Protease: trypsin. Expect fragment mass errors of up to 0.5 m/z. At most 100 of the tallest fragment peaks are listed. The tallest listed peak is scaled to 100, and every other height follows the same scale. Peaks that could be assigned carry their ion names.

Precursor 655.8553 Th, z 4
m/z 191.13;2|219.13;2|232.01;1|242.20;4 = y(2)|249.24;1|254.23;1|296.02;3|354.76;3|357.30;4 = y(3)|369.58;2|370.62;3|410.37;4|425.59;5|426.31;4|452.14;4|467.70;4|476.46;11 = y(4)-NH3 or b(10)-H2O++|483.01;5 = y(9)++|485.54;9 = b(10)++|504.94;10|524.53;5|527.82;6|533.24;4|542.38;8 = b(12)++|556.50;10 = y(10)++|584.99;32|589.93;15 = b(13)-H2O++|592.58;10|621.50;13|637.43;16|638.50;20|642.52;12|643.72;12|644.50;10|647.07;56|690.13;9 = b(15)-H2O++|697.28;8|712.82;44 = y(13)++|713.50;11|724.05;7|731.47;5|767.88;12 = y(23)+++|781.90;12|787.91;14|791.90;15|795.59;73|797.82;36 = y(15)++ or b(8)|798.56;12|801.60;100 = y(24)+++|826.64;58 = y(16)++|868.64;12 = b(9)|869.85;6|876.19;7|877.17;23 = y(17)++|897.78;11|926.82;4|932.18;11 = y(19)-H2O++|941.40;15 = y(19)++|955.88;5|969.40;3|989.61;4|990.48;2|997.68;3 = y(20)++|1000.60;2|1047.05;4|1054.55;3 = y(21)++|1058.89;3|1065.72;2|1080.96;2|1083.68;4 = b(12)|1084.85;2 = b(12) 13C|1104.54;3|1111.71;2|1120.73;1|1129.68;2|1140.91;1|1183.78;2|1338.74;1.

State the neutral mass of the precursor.
(m/z − 1.00728) × 4 = 2619.392 Da.

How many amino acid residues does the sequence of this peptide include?
A total of 26 residues.

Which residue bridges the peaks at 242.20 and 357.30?
That is a gap of 115.10, so it matches aspartate (D) (residue mass 115.03).

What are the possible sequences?
SMTGHLLGATGGIEAIFSALSIK(+8)DSK(+8) - near certain, 99%

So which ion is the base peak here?
m/z 801.60 is y(24)+++: the last 24 residues (TGHLLGATGGIEAIFSALSIKDSK), charge 3+.

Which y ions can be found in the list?
y2, y3, y9, y10, y13, y16, y17, y19, y20, y21, y23 and y24.

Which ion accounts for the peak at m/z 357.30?
Ion: y(3). m/z: 357.30. Corresponds to the last 3 residues (DSK), charge 1+.